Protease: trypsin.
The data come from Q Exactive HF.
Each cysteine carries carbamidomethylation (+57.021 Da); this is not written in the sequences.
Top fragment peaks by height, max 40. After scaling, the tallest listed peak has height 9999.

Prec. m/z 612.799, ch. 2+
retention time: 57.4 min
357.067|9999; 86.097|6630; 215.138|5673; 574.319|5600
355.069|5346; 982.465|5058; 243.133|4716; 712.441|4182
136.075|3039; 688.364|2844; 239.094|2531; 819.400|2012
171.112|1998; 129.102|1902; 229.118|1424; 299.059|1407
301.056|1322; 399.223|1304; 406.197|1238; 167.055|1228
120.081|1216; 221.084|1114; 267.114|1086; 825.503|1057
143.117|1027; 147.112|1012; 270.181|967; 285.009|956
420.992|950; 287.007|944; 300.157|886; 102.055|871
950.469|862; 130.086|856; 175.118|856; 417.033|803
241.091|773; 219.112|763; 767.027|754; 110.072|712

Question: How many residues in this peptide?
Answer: Length: 11 residues.

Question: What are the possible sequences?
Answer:
* LEYMNPGSSVK - 0.99

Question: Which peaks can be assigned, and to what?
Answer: 147.112 y1 | 574.319 y6 | 688.364 y7 | 819.400 y8 | 982.465 y9 | 243.133 b2 | 406.197 b3 | 129.102 y1-18 | 130.086 y1-17 | 215.138 a2 | 86.097 Imm-L/I | 102.055 Imm-E | 136.075 Imm-Y